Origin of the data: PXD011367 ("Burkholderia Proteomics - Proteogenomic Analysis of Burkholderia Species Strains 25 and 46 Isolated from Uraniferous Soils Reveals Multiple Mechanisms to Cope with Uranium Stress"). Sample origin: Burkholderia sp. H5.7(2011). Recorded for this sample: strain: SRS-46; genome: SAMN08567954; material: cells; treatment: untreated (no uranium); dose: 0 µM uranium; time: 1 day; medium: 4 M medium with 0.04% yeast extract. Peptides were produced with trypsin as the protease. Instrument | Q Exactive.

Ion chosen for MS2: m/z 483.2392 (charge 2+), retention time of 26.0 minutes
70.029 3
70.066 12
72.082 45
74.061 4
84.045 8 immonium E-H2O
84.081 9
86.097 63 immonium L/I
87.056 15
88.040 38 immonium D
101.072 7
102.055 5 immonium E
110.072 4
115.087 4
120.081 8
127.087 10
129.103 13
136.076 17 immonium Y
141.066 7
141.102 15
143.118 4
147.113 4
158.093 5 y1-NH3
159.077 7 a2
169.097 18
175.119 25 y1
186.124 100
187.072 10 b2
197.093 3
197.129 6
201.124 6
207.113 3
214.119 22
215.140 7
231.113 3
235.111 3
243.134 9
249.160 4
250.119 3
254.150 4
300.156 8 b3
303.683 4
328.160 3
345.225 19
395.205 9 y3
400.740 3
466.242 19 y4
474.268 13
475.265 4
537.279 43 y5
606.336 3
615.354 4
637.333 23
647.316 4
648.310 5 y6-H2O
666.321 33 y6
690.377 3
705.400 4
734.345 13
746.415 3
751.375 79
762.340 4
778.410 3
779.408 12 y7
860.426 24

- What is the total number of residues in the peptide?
  Peptide length = 9 residues.

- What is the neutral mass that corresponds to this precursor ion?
  Result 964.464 Da; calc: (m/z − 1.00728) × 2.

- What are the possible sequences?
  ADLEAAGYR
Confidence: very strong

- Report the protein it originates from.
  Exodeoxyribonuclease III (VL15_23215, A0A0J5ZLA6, Burkholderia cepacia), residues 45 to 53 (not unique: other genes encoding it, 10).

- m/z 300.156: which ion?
  The annotation at m/z 300.156 is b3, which stands for the first 3 residues (ADL), charge 1+.

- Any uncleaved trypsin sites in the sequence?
  There are none.

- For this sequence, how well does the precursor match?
  With a calculated m/z of 483.2380, the error comes to +2.5 ppm.